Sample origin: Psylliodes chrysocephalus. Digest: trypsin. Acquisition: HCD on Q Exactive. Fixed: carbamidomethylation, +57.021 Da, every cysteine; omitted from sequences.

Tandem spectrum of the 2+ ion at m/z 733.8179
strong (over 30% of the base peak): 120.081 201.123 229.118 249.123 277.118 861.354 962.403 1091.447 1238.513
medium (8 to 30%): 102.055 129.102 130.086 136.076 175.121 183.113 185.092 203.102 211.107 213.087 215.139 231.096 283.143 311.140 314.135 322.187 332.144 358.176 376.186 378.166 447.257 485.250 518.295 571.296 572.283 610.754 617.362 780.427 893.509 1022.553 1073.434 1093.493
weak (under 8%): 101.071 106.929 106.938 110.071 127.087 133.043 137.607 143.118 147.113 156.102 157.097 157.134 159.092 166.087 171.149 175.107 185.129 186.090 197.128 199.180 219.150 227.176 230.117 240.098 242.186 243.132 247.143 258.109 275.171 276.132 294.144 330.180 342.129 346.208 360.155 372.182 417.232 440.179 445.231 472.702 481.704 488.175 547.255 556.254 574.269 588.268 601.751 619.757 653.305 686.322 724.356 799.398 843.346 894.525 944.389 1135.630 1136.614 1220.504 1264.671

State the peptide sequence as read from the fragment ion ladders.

Since the precursor at m/z 733.8179 has charge 2+, its neutral mass is 1465.621 Da.

From the C-terminus, the y series, with water plus one proton (19.018) as its origin:
y1 175.121: +156.103 = R
y2 322.187: +147.066 = F
y3 485.250: +163.063 = Y
y4 572.283: +87.033 = S
y6 861.354: +289.071 = a mass that would fit C(+57.02) + E
y7 962.403: +101.049 = T
y8 1091.447: +129.044 = E
y9 1238.513: +147.066 = F
From the last y ion to the whole peptide (MH+): 228.12 = a mass that would fit D + L/I, or E + V

b series (read from the N-terminus; start 1.007, a proton):
b2 229.118: +228.111 = a mass that would fit D + L/I, or E + V, or M + P
b3 376.186: +147.068 = F

Together the steps give (228.111 Da)FET(289.071 Da)SYFR, with each open stretch written as its mass.

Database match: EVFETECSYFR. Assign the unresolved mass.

EV accounts for the 228.111 gap (calc. 228.111).
EC(+57.02) accounts for the 289.071 gap (calc. 289.073).
Its calculated mass is 1465.618 Da, and the precursor gives 1465.621.

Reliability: 99%
Peaks accounted for: 102.055 [a1], 120.081 [Imm-F], 133.043 [Imm-C(cam)], 136.076 [Imm-Y], 175.121 [y1], 201.123 [a2], 203.102 [internal ET-CO], 211.107 [b2-H2O], 213.087 [internal ET-H2O], 219.150 [internal VF-CO], 229.118 [b2], 231.096 [internal ET], 247.143 [internal VF], 249.123 [internal FE-CO], 277.118 [internal FE], 283.143 [internal YF-CO], 311.140 [internal YF], 322.187 [y2], 358.176 [b3-H2O], 360.155 [internal FET-H2O], 376.186 [b3], 378.166 [internal FET], 472.702 [y7-H2O^2], 481.704 [y7^2], 485.250 [y3], 572.283 [y4], 588.268 [b5-H2O], 610.754 [y9-H2O^2], 619.757 [y9^2], 843.346 [y6-H2O], 861.354 [y6], 944.389 [y7-H2O], 962.403 [y7], 1073.434 [y8-H2O], 1091.447 [y8], 1220.504 [y9-H2O], 1238.513 [y9]